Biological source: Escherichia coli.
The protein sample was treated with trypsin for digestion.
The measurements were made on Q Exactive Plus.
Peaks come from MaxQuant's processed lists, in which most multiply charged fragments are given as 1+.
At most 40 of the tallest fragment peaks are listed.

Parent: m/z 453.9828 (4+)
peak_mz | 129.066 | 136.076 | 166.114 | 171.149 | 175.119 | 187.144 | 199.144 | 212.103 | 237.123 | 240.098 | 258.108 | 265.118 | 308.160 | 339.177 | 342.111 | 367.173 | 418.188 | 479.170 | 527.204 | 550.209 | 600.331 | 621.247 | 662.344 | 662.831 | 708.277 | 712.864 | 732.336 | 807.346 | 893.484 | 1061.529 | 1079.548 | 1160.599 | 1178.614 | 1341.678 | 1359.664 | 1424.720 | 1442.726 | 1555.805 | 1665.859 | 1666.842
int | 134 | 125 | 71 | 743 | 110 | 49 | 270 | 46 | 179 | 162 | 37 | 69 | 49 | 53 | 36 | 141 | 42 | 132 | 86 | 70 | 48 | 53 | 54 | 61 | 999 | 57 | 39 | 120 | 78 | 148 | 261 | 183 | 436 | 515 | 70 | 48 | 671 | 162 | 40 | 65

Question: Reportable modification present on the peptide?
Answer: No.

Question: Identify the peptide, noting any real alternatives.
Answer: EQITYVADRPGHDRR
Certainty: 0.99

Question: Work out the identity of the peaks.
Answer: 175.119 is y(1), 166.114 is y(2) 2+, 893.484 is y(7), 1079.548 is y(9), 1178.614 is y(10), 1341.678 is y(11), 1442.726 is y(12), 1555.805 is y(13), 258.108 is b(2), 1061.529 is y(9)-H2O, 1160.599 is y(10)-H2O, 662.831 is y(11)-NH3 2+, 1424.720 is y(12)-H2O, 712.864 is y(12)-H2O 2+, 1665.859 is y(14)-H2O, 1666.842 is y(14)-NH3, 240.098 is b(2)-H2O, 237.123 is int TY-CO, 265.118 is int TY, 136.076 is imm. Y